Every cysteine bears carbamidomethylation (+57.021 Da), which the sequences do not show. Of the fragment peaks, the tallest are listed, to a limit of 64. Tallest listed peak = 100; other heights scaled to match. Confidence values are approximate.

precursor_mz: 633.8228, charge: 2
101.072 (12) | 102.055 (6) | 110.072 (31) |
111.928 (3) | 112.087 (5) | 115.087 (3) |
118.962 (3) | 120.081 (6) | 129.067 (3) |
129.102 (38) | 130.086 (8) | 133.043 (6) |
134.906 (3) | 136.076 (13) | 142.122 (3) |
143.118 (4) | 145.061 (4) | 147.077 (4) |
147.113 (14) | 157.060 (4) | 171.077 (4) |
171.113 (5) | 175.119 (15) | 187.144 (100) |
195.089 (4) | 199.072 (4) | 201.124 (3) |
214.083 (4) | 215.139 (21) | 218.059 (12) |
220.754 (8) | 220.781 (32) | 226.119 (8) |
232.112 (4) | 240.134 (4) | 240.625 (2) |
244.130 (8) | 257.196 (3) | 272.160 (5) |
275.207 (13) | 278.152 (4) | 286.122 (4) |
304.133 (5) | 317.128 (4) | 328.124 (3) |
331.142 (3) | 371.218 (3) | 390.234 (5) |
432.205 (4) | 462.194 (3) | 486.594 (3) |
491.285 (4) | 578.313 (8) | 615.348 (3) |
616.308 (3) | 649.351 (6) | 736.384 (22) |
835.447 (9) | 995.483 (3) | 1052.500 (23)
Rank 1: TLGCVSASTDKK
Certainty: very high
Also possible: none
Modifications: only the fixed ones; Molecular formula: C51H91N15O20S; Theoretical neutral mass: 1265.6286 Da; Mass error: +2.0 ppm; Share of listed intensity explained: 58%; Bonds covered: 10 of 11; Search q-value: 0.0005; Protein's organism: Plasmodium falciparum; Order not shown by the fragments: T1-L2
Fragment assignments: 147.113 = y1 +K, 275.207 = y2 +K, 390.234 = y3 +D, 491.285 = y4 +T, 578.313 = y5 +S, 649.351 = y6 +A, 736.384 = y7 +S, 835.447 = y8 +V, 995.483 = y9 +C, 1052.500 = y10 +G, 215.139 = b2 +TL, 272.160 = b3 +G, 129.102 = y1-H2O, 130.086 = y1-NH3, 257.196 = y2-H2O, 187.144 = a2, 143.118 = int(LG-CO), 171.113 = int(LG), 218.059 = int(GC), 244.130 = int(DK), 317.128 = int(GCV), 331.142 = int(LGC), 133.043 = Imm-C(cam)

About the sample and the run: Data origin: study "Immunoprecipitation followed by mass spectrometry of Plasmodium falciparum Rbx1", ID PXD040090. The sample comes from Plasmodium falciparum 3D7. Sample details: genotype: episomal PfRbx1-myc expression; treatment: Myc-Trap immunoprecipitation; extract: anti-Myc immunoprecipitate eluate. Digestion: trypsin. Spectra were acquired by HCD fragmentation; the instrument was Q Exactive HF.